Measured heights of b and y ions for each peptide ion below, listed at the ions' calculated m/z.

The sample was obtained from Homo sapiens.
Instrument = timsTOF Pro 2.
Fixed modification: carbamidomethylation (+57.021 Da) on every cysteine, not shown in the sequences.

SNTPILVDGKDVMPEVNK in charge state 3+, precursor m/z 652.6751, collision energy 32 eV
• 202.082 [7] "b_2"
• 261.156 [11] "y_2"
• 293.663 [5] "y_5^2"
• 303.130 [4] "b_3"
• 359.184 [6] "y_6^2"
• 360.224 [11] "y_3"
• 400.183 [2] "b_4"
• 489.267 [5] "y_4"
• 513.267 [6] "b_5"
• 513.285 [4] "b_10^2"
• 530.279 [3] "y_9^2"
• 558.790 [4] "y_10^2"
• 570.798 [5] "b_11^2"
• 586.320 [36] "y_5"
• 616.303 [9] "y_11^2"
• 620.333 [3] "b_12^2"
• 626.351 [3] "b_6"
• 665.837 [20] "y_12^2"
• 717.360 [14] "y_6"
• 722.379 [13] "y_13^2"
• 725.419 [3] "b_7"
• 778.921 [19] "y_14^2"
• 816.428 [9] "y_7"
• 827.448 [100] "y_15^2"
• 840.446 [4] "b_8"
• 877.971 [24] "y_16^2"
• 897.468 [3] "b_9"
• 905.456 [7] "b_17^2"
• 931.455 [8] "y_8"
• 934.993 [11] "y_17^2"
• 1025.563 [3] "b_10"
• 1059.550 [4] "y_9"
• 1116.572 [7] "y_10"
• 1140.589 [3] "b_11"
• 1231.599 [5] "y_11"
• 1239.658 [2] "b_12"
• 1330.667 [4] "y_12"
• 1370.698 [3] "b_13"
• 1443.751 [2] "y_13"
• 1556.835 [4] "y_14"

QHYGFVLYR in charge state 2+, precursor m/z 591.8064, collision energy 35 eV
• 338.182 [29] "y_2"
• 429.188 [19] "b_3"
• 451.266 [25] "y_3"
• 550.335 [33] "y_4"
• 633.278 [27] "b_5"
• 697.403 [33] "y_5"
• 732.346 [20] "b_6"
• 754.425 [66] "y_6"
• 917.488 [100] "y_7"
• 1054.547 [23] "y_8"

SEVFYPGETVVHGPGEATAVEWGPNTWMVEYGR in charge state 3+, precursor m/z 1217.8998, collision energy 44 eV
• 316.150 [50] "b_3"
• 463.219 [60] "b_4"
• 524.246 [100] "y_4"
• 623.315 [88] "y_5"
• 626.282 [35] "b_5"
• 626.793 [77] "y_10^2"
• 655.303 [8] "y_11^2"
• 723.335 [58] "b_6"
• 754.355 [42] "y_6"
• 940.435 [47] "y_7"
• 964.955 [83] "b_19^2"
• 1014.489 [50] "b_20^2"
• 1079.010 [49] "b_21^2"
• 1172.050 [72] "b_22^2"
• 1252.578 [31] "y_10"
• 1309.599 [77] "y_11"
• 1356.632 [44] "b_26^2"
• 1402.664 [77] "b_13"
• 1465.182 [40] "y_27^2"
• 1495.679 [42] "y_12"
• 1515.192 [49] "b_28^2"

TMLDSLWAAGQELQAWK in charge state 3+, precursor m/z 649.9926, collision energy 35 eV
• 661.323 [93] "b_6"
• 774.414 [70] "y_6"
• 847.402 [61] "b_7"
• 902.473 [100] "y_7"
• 959.495 [10] "y_8"
• 1030.532 [53] "y_9"
• 1101.569 [58] "y_10"

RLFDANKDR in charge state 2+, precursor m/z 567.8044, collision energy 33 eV
• 532.284 [71] "y_4"
• 532.288 [100] "b_4"
• 603.321 [90] "y_5"
• 603.325 [90] "b_5"
• 717.368 [77] "b_6"
• 718.348 [91] "y_6"
• 845.463 [63] "b_7"
• 865.416 [59] "y_7"
• 960.490 [37] "b_8"
• 978.500 [83] "y_8"

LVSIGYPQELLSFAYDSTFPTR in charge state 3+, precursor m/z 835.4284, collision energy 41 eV
• 373.219 [79] "y_3"
• 470.297 [52] "b_5"
• 708.367 [100] "y_6"
• 986.458 [32] "y_8"
• 987.515 [67] "b_9"
• 1057.495 [30] "y_9"
• 1204.563 [32] "y_10"
• 1291.595 [58] "y_11"

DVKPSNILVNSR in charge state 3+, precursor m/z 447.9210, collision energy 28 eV
• 321.166 [64] "b_6^2"
• 475.262 [96] "y_4"
• 588.346 [100] "y_5"
• 641.325 [39] "b_6"
• 701.430 [45] "y_6"
• 754.409 [46] "b_7"